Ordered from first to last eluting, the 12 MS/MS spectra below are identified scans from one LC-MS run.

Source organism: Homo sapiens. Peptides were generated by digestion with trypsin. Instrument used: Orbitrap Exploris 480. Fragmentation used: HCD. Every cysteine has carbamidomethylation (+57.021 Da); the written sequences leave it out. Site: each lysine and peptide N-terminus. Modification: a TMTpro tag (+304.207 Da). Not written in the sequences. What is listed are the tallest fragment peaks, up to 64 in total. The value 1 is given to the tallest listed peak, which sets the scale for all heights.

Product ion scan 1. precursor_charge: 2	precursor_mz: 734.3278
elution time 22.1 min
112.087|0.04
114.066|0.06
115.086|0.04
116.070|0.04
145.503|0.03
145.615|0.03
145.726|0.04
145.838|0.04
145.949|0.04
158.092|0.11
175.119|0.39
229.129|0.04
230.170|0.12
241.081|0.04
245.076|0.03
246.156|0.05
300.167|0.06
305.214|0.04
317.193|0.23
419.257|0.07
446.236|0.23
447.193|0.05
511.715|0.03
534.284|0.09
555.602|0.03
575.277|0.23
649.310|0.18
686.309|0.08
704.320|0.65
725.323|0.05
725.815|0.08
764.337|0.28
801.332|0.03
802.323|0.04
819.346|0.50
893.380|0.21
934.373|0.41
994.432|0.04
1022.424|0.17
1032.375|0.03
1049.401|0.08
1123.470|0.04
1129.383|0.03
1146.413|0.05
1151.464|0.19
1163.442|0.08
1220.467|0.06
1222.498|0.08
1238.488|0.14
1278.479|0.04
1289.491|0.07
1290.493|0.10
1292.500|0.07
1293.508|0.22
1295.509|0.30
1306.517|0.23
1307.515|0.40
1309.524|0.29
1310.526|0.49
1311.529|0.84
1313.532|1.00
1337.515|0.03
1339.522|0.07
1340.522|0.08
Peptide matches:
1) NDDDEEEAAR: 0.99
Precursor error: -2.4 ppm
Precursor neutral mass: 1466.641 Da
Peak labels: 704.320 is y6+ | 819.346 is y7+ | 934.373 is y8+ | 175.119 is y1+ | 764.337 is b4+ | 446.236 is y4+ | 317.193 is y3+ | 575.277 is y5+ | 893.380 is b5+ | 1151.464 is b7+ | 649.310 is b3+ | 1022.424 is b6+ | 158.092 is y1-NH3+ | 534.284 is b2+ | 1049.401 is y9+ | 1222.498 is b8+ | 686.309 is y6-H2O+ | 725.815 is precursor-NH3++ | 419.257 is b1+ | 300.167 is y3-NH3+ | 246.156 is y2+ | 725.323 is precursor-H2O++ | 994.432 is a6+ | 229.129 is y2-NH3+ | 802.323 is y7-NH3+ | 305.214 is whole tag | 112.087 is imm R-NH3 | 1123.470 is a7+ | 1032.375 is y9-NH3+ | 245.076 is int(DE) | 801.332 is y7-H2O+

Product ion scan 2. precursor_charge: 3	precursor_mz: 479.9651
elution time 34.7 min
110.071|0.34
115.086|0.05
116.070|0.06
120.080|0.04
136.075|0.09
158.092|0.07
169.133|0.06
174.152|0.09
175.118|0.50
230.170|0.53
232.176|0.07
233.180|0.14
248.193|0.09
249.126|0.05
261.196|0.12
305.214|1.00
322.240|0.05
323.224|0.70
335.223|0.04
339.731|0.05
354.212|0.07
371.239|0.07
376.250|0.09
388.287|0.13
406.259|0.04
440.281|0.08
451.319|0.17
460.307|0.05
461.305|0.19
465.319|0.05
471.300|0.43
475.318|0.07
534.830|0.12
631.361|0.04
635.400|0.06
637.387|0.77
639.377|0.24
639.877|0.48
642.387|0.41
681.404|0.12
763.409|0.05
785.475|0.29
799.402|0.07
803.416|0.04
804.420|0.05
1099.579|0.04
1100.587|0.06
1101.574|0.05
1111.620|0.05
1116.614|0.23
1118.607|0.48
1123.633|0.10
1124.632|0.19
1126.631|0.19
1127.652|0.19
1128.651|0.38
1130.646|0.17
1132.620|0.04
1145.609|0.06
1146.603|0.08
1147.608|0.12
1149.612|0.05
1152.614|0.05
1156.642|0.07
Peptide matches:
1) AVCKPVR: 0.90
Precursor error: -3.3 ppm
Precursor neutral mass: 1436.873 Da
Peak labels: 305.214 is whole tag | 175.118 is y1+ | 376.250 is b1+ | 158.092 is y1-NH3+ | 475.318 is b2+ | 371.239 is y3+ | 354.212 is y3-NH3+

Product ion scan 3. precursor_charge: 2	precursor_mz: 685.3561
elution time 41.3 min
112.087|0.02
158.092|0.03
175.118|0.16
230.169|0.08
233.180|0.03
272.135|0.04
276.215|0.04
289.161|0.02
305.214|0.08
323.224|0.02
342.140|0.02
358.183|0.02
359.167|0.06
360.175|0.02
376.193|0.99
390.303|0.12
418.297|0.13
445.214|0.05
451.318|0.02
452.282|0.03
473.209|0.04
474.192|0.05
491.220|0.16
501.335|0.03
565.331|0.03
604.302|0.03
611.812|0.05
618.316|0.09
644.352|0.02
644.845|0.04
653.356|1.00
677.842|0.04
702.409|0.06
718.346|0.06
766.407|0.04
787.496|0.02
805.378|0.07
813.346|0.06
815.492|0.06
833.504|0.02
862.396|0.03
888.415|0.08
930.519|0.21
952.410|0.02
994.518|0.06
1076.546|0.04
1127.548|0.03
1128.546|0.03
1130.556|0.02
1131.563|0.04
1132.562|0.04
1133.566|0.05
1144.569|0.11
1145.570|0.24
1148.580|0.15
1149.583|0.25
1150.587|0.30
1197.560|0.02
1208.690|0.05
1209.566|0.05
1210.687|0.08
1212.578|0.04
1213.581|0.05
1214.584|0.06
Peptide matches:
1) LM[+15.9949]SNLDSNR: 0.99
Precursor error: -1.1 ppm
Precursor neutral mass: 1368.698 Da
Peak labels: 653.356 is precursor-CH4SO++ | 376.193 is y3+ | 930.519 is b6-CH4SO+ | 175.118 is y1+ | 491.220 is y4+ | 418.297 is b1+ | 390.303 is a1+ | 888.415 is y8-CH4SO+ | 305.214 is whole tag | 805.378 is y7+ | 994.518 is b6+ | 702.409 is b4-CH4SO+ | 359.167 is y3-NH3+ | 718.346 is y6+ | 815.492 is b5-CH4SO+ | 474.192 is y4-NH3+ | 766.407 is b4+ | 272.135 is y2-NH3+ | 473.209 is y4-H2O+ | 565.331 is b2+ | 604.302 is y5+ | 158.092 is y1-NH3+ | 501.335 is b2-CH4SO+ | 358.183 is y3-H2O+ | 289.161 is y2+ | 952.410 is y8+ | 112.087 is imm R-NH3

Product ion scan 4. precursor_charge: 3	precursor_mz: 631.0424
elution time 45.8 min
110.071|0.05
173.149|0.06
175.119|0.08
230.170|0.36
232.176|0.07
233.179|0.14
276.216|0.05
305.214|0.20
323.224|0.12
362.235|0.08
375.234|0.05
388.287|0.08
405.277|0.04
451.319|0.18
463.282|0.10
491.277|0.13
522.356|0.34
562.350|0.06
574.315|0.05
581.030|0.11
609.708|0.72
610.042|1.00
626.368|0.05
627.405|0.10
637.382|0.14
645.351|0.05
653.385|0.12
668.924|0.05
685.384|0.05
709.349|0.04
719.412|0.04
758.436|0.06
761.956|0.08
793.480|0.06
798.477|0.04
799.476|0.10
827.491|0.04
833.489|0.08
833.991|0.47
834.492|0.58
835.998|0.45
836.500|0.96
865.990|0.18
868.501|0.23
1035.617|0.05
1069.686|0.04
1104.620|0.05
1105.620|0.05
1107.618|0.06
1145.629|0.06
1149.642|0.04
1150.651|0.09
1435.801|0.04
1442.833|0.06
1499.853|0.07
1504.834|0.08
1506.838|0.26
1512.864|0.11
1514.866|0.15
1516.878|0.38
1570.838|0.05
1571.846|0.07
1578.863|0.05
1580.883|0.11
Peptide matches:
1) GEM[+15.9949]ALKDAK: 0.90
Precursor error: -0.7 ppm
Precursor neutral mass: 1890.105 Da
Peak labels: 610.042 is precursor-CH4SO+++ iso1 | 609.708 is precursor-CH4SO+++ | 522.356 is y2+ | 305.214 is whole tag | 451.319 is y1+ | 637.382 is y3+ | 491.277 is b2+ | 1512.864 is y8-NH3+ | 463.282 is a2+ | 627.405 is y6++ | 362.235 is b1+ | 758.436 is b5-CH4SO+ | 574.315 is b3-CH4SO+ | 685.384 is b7++ | 645.351 is b4-CH4SO+ | 709.349 is b4+ | 1069.686 is y4+

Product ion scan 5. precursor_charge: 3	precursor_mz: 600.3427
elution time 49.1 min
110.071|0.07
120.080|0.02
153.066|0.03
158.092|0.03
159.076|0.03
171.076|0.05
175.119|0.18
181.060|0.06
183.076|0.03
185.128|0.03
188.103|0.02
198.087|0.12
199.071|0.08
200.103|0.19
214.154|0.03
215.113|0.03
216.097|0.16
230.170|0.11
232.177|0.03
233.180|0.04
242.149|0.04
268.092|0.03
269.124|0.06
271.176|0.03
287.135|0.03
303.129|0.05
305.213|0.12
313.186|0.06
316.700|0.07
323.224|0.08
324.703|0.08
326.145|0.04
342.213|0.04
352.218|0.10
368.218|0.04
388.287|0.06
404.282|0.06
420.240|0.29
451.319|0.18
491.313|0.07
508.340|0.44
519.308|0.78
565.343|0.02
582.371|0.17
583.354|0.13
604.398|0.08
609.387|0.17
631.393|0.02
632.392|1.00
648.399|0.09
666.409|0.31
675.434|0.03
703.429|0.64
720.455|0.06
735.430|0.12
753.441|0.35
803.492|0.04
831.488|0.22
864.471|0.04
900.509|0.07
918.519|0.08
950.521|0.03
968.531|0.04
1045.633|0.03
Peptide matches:
1) DVIAQSQSGTGK: 0.99
Precursor error: -1.1 ppm
Precursor neutral mass: 1798.006 Da
Peak labels: 632.392 is b3+ | 519.308 is b2+ | 703.429 is b4+ | 508.340 is y2+ | 753.441 is y5+ | 666.409 is y4+ | 420.240 is b1+ | 831.488 is b5+ | 200.103 is int(AQ) | 451.319 is y1+ | 609.387 is y3+ | 216.097 is int(QS) | 735.430 is y5-H2O+ | 305.213 is whole tag | 198.087 is int(QS-H2O) | 648.399 is y4-H2O+ | 324.703 is y4-H2O++ | 918.519 is b6+ | 604.398 is a3+ | 491.313 is a2+ | 900.509 is b6-H2O+ | 313.186 is int(IAQ) | 269.124 is int(AQS-H2O) | 303.129 is int(SQS) | 803.492 is a5+ | 368.218 is y5-H2O++ | 968.531 is y7+ | 864.471 is y6-NH3+ | 950.521 is y7-H2O+ | 185.128 is int(IA) | 287.135 is int(AQS) | 159.076 is int(GT) | 675.434 is a4+ | 188.103 is int(QS-CO)

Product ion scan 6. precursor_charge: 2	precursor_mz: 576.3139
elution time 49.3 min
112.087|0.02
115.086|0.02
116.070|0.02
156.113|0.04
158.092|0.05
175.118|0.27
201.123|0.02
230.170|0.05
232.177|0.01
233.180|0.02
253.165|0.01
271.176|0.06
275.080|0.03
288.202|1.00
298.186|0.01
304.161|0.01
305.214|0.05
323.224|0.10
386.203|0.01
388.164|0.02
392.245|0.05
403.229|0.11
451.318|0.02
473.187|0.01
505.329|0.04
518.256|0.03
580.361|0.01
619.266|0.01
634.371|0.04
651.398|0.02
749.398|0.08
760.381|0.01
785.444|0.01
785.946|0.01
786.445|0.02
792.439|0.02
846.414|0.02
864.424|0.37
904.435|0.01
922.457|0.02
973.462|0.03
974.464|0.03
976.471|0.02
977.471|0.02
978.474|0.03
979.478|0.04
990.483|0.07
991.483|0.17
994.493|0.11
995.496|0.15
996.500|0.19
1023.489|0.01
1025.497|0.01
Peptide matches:
1) SLEDDIR: 0.99
Precursor error: -1.9 ppm
Precursor neutral mass: 1150.613 Da
Peak labels: 288.202 is y2+ | 864.424 is b5+ | 175.118 is y1+ | 403.229 is y3+ | 749.398 is b4+ | 271.176 is y2-NH3+ | 305.214 is whole tag | 392.245 is b1+ | 158.092 is y1-NH3+ | 634.371 is b3+ | 505.329 is b2+ | 518.256 is y4+ | 112.087 is imm R-NH3 | 846.414 is b5-H2O+ | 473.187 is int(LEDD) | 760.381 is y6+ | 386.203 is y3-NH3+

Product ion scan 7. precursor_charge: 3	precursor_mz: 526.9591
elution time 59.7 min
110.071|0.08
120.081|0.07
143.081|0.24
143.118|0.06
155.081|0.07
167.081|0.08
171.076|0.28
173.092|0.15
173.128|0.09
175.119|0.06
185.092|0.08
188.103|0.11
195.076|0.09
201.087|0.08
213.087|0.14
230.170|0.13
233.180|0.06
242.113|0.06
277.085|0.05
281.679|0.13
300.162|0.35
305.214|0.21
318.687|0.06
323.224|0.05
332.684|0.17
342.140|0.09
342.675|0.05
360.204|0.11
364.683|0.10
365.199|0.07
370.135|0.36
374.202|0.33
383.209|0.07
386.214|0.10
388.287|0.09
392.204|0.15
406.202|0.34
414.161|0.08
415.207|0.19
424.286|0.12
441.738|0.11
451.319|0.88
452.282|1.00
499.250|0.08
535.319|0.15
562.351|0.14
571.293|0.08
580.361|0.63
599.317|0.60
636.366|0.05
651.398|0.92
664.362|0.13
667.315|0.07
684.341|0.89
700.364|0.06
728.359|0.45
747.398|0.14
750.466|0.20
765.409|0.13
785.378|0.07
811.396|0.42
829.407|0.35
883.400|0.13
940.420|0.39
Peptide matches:
1) FM[+15.9949]ETVAEK: 0.99
Precursor error: -4.1 ppm
Precursor neutral mass: 1577.855 Da
Peak labels: 452.282 is b1+ | 651.398 is y3+ | 451.319 is y1+ | 580.361 is y2+ | 599.317 is b2+ | 728.359 is b3+ | 811.396 is b4-H2O+ | 829.407 is b4+ | 305.214 is whole tag | 750.466 is y4+ | 535.319 is b2-CH4SO+ | 173.092 is int(AE-CO) | 562.351 is y2-H2O+ | 765.409 is b4-CH4SO+ | 664.362 is b3-CH4SO+ | 281.679 is y2-H2O++ | 424.286 is a1+ | 201.087 is int(AE) | 120.081 is imm F | 700.364 is a3+ | 277.085 is int(M[+15.9949]E)

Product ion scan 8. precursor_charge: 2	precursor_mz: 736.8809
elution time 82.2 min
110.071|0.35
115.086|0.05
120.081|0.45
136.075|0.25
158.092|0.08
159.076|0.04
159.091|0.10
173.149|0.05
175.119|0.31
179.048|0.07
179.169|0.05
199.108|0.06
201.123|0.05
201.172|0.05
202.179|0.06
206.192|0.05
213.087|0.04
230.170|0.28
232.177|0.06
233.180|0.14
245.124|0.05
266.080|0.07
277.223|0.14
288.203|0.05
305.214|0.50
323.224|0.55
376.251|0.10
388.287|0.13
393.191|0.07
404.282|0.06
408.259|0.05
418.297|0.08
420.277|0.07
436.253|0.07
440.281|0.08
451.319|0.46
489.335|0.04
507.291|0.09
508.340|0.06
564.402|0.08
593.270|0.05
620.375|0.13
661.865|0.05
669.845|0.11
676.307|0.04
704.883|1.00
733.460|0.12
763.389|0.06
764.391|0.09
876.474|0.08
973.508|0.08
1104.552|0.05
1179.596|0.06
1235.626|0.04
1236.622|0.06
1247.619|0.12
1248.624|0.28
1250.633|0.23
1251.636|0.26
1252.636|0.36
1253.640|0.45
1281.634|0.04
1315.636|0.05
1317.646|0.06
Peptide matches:
1) MALLM[+15.9949]AEMSR: 0.90
Precursor error: -3.3 ppm
Precursor neutral mass: 1471.747 Da
Peak labels: 704.883 is precursor-CH4SO++ | 305.214 is whole tag | 175.119 is y1+ | 620.375 is b3+ | 733.460 is b4+ | 507.291 is b2+ | 973.508 is y9-CH4SO+ | 158.092 is y1-NH3+ | 436.253 is b1+ | 393.191 is y3+ | 593.270 is y5+ | 245.124 is y2-NH3+ | 408.259 is a1+ | 676.307 is y6-CH4SO+

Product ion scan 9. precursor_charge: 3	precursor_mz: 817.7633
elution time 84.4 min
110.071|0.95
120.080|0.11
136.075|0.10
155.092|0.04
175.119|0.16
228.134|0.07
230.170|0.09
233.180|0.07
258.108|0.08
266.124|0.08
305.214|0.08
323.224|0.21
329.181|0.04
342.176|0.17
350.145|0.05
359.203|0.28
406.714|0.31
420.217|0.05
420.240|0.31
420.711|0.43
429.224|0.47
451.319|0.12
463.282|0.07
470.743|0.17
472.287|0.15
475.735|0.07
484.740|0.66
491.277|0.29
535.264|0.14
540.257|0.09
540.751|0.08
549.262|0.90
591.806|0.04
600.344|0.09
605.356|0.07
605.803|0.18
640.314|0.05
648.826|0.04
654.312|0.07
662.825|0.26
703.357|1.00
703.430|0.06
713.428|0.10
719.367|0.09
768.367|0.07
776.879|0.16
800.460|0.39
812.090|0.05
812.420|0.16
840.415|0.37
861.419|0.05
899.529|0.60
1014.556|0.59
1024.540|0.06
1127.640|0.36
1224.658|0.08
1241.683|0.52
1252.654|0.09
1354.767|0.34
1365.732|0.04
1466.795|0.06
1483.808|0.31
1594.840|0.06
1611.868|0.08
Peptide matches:
1) DAPDHQELNLDVSLQLPSR: 0.99
Precursor error: -1.8 ppm
Precursor neutral mass: 2450.268 Da
Peak labels: 703.357 is b4+ | 110.071 is imm H | 549.262 is b7++ | 484.740 is b6++ | 899.529 is y8+ | 1014.556 is y9+ | 1241.683 is y11+ | 420.711 is b5++ | 800.460 is y7+ | 840.415 is b5+ | 1127.640 is y10+ | 1354.767 is y12+ | 420.240 is b1+ | 1483.808 is y13+ | 491.277 is b2+ | 359.203 is y3+ | 662.825 is b9++ | 605.803 is b8++ | 342.176 is y3-NH3+ | 812.420 is a5+ | 175.119 is y1+ | 776.879 is b11++ | 472.287 is y4+ | 713.428 is y6+ | 600.344 is y5+ | 719.367 is b10++ | 540.257 is b7-H2O++ | 540.751 is b7-NH3++ | 305.214 is whole tag | 266.124 is int(HQ) | 1611.868 is y14+ | 258.108 is int(QE) | 1224.658 is y11-NH3+ | 768.367 is b11-NH3++ | 475.735 is b6-H2O++ | 228.134 is y4-NH3++ | 463.282 is a2+ | 654.312 is b9-NH3++ | 1594.840 is y14-NH3+ | 1466.795 is y13-NH3+ | 812.090 is precursor-NH3+++ | 861.419 is b13-NH3++ | 350.145 is int(PDH) | 329.181 is int(SLQ)

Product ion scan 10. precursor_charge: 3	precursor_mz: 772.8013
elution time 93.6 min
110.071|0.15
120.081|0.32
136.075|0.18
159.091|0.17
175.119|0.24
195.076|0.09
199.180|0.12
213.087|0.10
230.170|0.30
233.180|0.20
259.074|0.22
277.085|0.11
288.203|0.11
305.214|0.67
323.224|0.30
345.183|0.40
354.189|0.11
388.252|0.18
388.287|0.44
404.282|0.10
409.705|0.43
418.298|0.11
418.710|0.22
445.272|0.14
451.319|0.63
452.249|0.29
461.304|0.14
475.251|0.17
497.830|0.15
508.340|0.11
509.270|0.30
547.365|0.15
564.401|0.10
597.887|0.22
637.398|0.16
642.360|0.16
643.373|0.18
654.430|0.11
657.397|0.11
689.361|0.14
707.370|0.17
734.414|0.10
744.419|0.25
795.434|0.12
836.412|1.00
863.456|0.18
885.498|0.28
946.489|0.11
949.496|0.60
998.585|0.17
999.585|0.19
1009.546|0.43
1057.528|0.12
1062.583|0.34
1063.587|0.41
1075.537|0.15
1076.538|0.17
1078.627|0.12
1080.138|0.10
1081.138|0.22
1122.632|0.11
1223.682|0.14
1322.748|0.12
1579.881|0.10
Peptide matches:
1) KASVVTLPVYLNFTR: 0.90
Precursor error: -1.8 ppm
Precursor neutral mass: 2315.382 Da
Peak labels: 305.214 is whole tag | 1009.546 is y8+ | 120.081 is imm F | 175.119 is y1+ | 597.887 is b6++ | 136.075 is imm Y | 497.830 is b4++ | 547.365 is b5++ | 1223.682 is y10+ | 1322.748 is y11+ | 1122.632 is y9+ | 654.430 is b7++ | 1579.881 is y14+

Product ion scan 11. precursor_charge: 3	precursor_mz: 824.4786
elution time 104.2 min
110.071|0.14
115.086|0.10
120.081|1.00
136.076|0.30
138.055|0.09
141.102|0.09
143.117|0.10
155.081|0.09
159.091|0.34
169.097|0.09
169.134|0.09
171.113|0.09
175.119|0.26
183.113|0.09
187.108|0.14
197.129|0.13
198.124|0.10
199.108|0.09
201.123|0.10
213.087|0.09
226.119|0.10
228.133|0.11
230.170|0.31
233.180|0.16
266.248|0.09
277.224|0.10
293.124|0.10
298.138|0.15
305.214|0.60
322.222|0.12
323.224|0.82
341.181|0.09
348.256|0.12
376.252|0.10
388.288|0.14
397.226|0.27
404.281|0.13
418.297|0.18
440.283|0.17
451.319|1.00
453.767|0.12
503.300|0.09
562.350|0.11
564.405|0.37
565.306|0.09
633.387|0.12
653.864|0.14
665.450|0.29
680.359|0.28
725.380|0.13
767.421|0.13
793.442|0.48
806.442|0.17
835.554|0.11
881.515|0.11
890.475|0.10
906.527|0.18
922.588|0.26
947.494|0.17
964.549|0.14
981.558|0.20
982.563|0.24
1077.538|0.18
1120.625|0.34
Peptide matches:
1) DM[+15.9949]LILVDVSGSVSGLTLK: 0.99
Precursor error: -3.0 ppm
Precursor neutral mass: 2470.414 Da
Peak labels: 451.319 is y1+ | 305.214 is whole tag | 793.442 is b4+ | 564.405 is y2+ | 1120.625 is b7+ | 665.450 is y3+ | 680.359 is b3+ | 922.588 is y6+ | 906.527 is b5+ | 835.554 is y5+

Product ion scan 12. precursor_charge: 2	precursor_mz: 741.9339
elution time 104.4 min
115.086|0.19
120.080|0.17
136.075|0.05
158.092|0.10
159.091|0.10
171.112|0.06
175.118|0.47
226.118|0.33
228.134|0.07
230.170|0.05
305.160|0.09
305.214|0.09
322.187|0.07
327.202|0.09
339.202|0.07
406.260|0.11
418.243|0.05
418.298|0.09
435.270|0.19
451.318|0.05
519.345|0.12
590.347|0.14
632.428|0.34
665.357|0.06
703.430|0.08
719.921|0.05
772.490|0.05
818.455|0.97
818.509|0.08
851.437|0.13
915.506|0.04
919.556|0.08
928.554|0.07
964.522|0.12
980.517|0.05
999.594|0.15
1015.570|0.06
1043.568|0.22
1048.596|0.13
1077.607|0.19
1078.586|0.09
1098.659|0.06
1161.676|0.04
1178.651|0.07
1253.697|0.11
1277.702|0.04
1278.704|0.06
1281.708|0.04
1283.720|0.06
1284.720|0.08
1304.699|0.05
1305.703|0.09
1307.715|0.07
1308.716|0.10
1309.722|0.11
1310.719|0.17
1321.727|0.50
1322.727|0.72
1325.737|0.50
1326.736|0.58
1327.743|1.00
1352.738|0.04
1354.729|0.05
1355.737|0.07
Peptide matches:
1) TLLWTELFR: 0.99
Precursor error: -2.3 ppm
Precursor neutral mass: 1481.853 Da
Peak labels: 175.118 is y1+ | 632.428 is b3+ | 1077.607 is y8+ | 435.270 is y3+ | 120.080 is imm F | 1048.596 is b6+ | 851.437 is y6+ | 519.345 is b2+ | 964.522 is y7+ | 406.260 is b1+ | 159.091 is imm W | 158.092 is y1-NH3+ | 305.160 is y2-NH3+ | 305.214 is whole tag | 919.556 is b5+ | 818.509 is b4+ | 322.187 is y2+ | 665.357 is y5+ | 418.243 is y3-NH3+ | 1161.676 is b7+